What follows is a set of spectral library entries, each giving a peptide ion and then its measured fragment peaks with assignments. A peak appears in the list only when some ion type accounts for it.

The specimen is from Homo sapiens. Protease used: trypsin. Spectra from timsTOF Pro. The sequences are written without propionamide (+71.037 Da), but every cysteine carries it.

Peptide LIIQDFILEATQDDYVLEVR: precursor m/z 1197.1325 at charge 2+
1) 274.185(14.3) (y_2)
2) 376.186(18.8) (int DFI)
3) 403.231(73.1) (y_3)
4) 468.322(16.2) (b_4)
5) 504.247(12.5) (int IQDF)
6) 516.315(43.9) (y_4)
7) 583.341(32.8) (b_5)
8) 730.412(86.4) (b_6)
9) 843.497(100.0) (b_7)
10) 893.473(34.6) (y_7)
11) 956.581(53.5) (b_8)
12) 1008.502(38.6) (y_8)
13) 1085.623(20.4) (b_9)
14) 1136.573(23.6) (y_9)
15) 1237.608(54.9) (y_10)
16) 1308.663(19.5) (y_11)
17) 1309.661(24.8) (y_11 isotope)
18) 1437.681(28.1) (y_12)
19) 1550.761(29.2) (y_13)
How sure: 99%